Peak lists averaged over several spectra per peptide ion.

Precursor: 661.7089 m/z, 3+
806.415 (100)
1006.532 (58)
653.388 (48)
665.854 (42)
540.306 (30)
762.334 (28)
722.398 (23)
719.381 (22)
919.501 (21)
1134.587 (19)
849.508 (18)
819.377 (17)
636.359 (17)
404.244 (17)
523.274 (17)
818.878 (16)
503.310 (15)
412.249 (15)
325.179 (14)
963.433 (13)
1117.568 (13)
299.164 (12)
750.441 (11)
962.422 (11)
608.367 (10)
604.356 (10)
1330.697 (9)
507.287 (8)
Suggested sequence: GQILQIPVQSLSDTVGSLK 99%
Elemental formula: C87H151N23O29; Monoisotopic mass: 1982.1048 Da; Backbone bonds with an ion: 13 of 18
Interpreted peaks:
ion	m/z
y4	404.244
y5	503.310
y6	604.356
y7	719.381
y8	806.415
y9	919.501
y10	1006.532
y11	1134.587
y13	1330.697
y13(2+)	665.854
y14(2+)	722.398
b3	299.164
b4	412.249
b5	540.306
b6	653.388
b7	750.441
b8	849.508
y11-NH3	1117.568
b5-NH3	523.274
b6-NH3	636.359
internal PVQ	325.179

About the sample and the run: This one is from Zea mays. The spectra were recorded with CID fragmentation.